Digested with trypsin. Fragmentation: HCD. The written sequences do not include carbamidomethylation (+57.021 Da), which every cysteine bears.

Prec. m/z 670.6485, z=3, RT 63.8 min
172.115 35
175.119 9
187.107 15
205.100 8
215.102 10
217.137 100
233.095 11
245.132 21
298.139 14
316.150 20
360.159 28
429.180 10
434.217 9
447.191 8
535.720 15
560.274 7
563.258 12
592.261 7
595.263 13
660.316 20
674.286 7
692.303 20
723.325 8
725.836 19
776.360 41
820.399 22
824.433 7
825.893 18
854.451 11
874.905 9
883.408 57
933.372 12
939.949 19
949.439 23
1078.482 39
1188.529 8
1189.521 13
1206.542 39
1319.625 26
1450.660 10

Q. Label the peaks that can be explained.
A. y1 at 175.119, y3 at 434.217, y4 at 563.258, y5 at 692.303, y6 at 820.399, y7 at 949.439, y8 at 1078.482, y9 at 1206.542, y10 at 1319.625, y10++ at 660.316, y11 at 1450.660, y11++ at 725.836, y12++ at 776.360, y13++ at 825.893, y14++ at 883.408, y15++ at 939.949, b2 at 245.132, b3 at 360.159, b5 at 560.274, y5-H2O at 674.286, y9-H2O at 1188.529, y9-NH3 at 1189.521, y9-NH3++ at 595.263, a2 at 217.137, internal DV-CO at 187.107, internal TM-CO at 205.100, internal DV at 215.102, internal TM at 233.095, internal DVT-H2O at 298.139, internal DVT at 316.150, internal DVTM at 447.191

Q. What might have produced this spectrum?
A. MLDVTMLQEEKEEQMR
Reliability: confident, 99%

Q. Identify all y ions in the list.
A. y1, y3, y4, y5, y6, y7, y8, y9, y10, y11, y12, y13, y14 and y15.

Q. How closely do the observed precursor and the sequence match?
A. The error is -1.5 ppm relative to the theoretical m/z of 670.6495.